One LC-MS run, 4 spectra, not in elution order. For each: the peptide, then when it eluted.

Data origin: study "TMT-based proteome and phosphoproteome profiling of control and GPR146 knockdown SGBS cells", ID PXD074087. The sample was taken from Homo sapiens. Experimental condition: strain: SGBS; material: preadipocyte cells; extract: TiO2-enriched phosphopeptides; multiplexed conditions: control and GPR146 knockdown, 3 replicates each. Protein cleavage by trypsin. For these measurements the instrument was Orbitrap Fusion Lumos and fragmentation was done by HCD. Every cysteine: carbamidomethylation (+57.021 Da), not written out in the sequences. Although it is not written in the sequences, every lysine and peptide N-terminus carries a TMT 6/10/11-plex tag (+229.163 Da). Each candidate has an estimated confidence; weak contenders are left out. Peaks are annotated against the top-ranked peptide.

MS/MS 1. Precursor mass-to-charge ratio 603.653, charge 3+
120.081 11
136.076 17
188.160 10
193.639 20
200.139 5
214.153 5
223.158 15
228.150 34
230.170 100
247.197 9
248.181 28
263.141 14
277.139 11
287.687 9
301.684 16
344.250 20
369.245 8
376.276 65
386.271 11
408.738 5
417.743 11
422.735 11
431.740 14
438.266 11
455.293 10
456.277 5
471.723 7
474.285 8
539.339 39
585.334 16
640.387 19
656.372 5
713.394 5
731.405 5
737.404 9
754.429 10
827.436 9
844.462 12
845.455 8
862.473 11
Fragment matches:
230.17 cleaved tag
376.28 y(1)
539.34 y(2)
228.15 b(2)-98^2
193.64 b(1)^2
640.39 y(3)
136.08 imm. Y
301.68 b(3)-98^2
844.46 b(6)-98
277.14 b(2)^2
386.27 b(1)
422.74 b(6)-98^2
120.08 imm. F
455.29 b(2)-98
754.43 y(4)
737.40 y(4)-17
471.72 b(6)^2
Assignment: RS(+79.97)FAGNLNTYK
Chance of being right: 0.99
RT (min): 33.0

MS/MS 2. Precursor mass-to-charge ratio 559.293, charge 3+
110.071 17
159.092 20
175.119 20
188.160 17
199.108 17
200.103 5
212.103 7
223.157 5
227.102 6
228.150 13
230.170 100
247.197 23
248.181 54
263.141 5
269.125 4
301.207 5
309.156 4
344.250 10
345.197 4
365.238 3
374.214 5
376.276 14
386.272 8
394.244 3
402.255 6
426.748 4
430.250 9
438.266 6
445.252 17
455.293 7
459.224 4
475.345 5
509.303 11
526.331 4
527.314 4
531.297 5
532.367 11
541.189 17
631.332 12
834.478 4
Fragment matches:
230.17 cleaved tag
159.09 imm. W
175.12 y(1)
445.25 y(4)
228.15 b(2)-98^2
631.33 y(5)
386.27 b(1)
455.29 b(2)-98
374.21 y(3)
309.16 int. PPN
834.48 b(6)-98
526.33 b(3)-98
Assignment: RS(+79.97)APPNLWAAQR
Chance of being right: 0.99
RT (min): 31.4

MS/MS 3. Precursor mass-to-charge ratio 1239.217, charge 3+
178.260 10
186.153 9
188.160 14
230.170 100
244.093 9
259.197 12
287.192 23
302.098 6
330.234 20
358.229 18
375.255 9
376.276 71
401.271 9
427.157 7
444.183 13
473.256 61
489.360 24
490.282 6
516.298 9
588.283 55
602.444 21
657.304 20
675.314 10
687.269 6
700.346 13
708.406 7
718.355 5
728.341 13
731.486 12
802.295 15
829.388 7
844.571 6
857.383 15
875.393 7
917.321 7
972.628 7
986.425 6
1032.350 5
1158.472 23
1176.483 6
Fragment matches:
230.17 cleaved tag
376.28 y(1)
473.26 b(3)
588.28 b(4)
489.36 y(2)
287.19 b(1)
1158.47 b(10)-98
602.44 y(3)
330.23 a(2)
657.30 b(5)-98
358.23 b(2)
857.38 b(7)-98
728.34 b(6)-98
444.18 int. DRGD
731.49 y(4)
259.20 a(1)
244.09 int. NE
972.63 y(6)
708.41 y(10)^2
844.57 y(5)
986.43 b(8)-98
302.10 int. ADD
Assignment: GADDS(+79.97)AEEGDLLDDDDNEDRGDDQLELIK
Chance of being right: 0.99
RT (min): 50.6

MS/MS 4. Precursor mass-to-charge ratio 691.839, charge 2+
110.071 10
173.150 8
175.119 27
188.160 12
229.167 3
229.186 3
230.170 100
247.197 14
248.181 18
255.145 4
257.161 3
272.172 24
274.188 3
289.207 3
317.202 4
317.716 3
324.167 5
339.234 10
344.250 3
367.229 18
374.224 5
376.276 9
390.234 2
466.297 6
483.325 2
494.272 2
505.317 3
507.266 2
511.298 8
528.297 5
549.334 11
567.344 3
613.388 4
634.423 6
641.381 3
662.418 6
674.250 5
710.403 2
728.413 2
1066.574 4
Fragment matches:
230.17 cleaved tag
175.12 y(1)
511.30 y(5)-64
374.22 b(2)
528.30 b(4)
317.20 b(1)
613.39 a(5)
289.21 a(1)
641.38 b(5)
274.19 y(2)
257.16 y(2)-17
710.40 b(6)-98
Assignment: SGPGLS(+79.97)PGM(+15.99)VR
Chance of being right: 0.98
RT (min): 31.4